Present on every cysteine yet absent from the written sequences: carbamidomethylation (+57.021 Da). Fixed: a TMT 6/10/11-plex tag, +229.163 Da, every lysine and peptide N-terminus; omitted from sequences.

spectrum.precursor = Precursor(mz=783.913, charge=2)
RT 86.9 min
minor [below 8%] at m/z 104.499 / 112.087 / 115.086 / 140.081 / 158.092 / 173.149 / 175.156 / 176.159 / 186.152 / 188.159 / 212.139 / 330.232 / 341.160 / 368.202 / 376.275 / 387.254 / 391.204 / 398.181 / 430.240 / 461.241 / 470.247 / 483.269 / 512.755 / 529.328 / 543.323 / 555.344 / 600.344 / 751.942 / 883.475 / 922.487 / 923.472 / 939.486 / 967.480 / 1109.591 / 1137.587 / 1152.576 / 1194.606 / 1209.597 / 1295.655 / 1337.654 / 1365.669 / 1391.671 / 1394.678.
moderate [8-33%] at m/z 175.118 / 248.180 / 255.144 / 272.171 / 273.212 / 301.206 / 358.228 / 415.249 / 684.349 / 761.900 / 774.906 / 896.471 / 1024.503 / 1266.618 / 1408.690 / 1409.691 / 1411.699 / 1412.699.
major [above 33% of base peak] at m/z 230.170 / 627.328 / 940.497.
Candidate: AGGPDGPWGIGTPR
Conf.: almost certain, 99%
Chemical formula: C67[13C]4H108N19[15N]O20
Calculated monoisotopic mass: 1565.8153 Da
Explained intensity: 73%
Bond coverage: 11 of 13
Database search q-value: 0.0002
Stretches of unproven order: P4-D5, P7-W8
Peaks accounted for: 112.087 immonium R-NH3, 158.092 y1-NH3, 175.118 y1, 230.170 whole tag, 255.144 y2-NH3, 272.171 y2, 273.212 a1, 301.206 b1, 330.232 a2, 341.160 GPW internal, 358.228 b2, 387.254 a3, 398.181 GPWG internal, 415.249 b3, 430.240 y4, 543.323 y5, 600.344 y6, 627.328 b5, 684.349 b6, 774.906 precursor-H2O^2, 883.475 y8, 922.487 y9-H2O, 923.472 y9-NH3, 939.486 a8, 940.497 y9, 967.480 b8, 1024.503 b9, 1109.591 a10, 1137.587 b10, 1152.576 y11, 1194.606 b11, 1209.597 y12, 1266.618 y13, 1295.655 b12

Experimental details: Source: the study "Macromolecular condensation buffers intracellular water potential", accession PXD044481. Organism(s): Mus musculus. Experimental condition: material: primary lung fibroblasts; tmt channels: control, hypoosmotic, hyperosmotic, low temperature, high temperature (duplicates) mixed in one run. The enzyme used for digestion was trypsin. Instrument: Q Exactive, HCD.